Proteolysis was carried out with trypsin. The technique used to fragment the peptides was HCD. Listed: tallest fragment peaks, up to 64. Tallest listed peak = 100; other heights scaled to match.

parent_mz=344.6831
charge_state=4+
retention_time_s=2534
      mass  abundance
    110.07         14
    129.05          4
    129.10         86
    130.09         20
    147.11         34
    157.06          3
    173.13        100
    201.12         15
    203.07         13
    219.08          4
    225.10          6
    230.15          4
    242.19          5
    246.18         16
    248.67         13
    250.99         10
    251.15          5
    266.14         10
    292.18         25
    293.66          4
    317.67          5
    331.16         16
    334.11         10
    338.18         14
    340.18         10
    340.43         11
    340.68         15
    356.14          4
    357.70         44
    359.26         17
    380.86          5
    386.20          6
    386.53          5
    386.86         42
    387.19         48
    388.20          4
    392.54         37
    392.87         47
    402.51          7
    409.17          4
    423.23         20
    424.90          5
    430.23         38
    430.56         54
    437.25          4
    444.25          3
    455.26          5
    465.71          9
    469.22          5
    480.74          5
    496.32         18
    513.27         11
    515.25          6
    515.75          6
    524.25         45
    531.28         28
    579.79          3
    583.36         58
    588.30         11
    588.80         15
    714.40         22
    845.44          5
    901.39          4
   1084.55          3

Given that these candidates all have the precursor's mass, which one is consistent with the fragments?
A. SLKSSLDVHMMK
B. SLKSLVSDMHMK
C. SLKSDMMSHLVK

C, that is, SLKSDMMSHLVK.

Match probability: 0.99
Peak assignments: a2 (173.13), y1-H2O (129.10), y5 (583.36), y11(3+)+i (430.56), y10(3+)+i (392.87), y9(2+) (524.25), y6(2+) (357.70), y11(3+) (430.23), y10(3+) (392.54), y1 (147.11), b5 (531.28), y5(2+) (292.18), y6 (714.40), y1-NH3 (130.09), y7(2+) (423.23), y4 (496.32), y3 (359.26), y2 (246.18), KSD internal (331.16), y10(2+)+i (588.80), parent-NH3(4+)+i (340.68), b2 (201.12), SHL internal (338.18), H immonium (110.07), y4(2+) (248.67), SD internal (203.07), y10(2+) (588.30), parent-NH3(4+) (340.43), b5-H2O (513.27), parent-H2O(4+) (340.18), SDM internal (334.11), b5(2+) (266.14), y9-NH3(2+) (515.75), y9-H2O(2+) (515.25), SH internal (225.10), y7 (845.44), LK internal (242.19), MSHL internal (469.22), y8(2+) (480.74), HL internal (251.15), MSH internal (356.14), MS internal (219.08), y10-NH3(2+) (579.79), LKSD internal (444.25)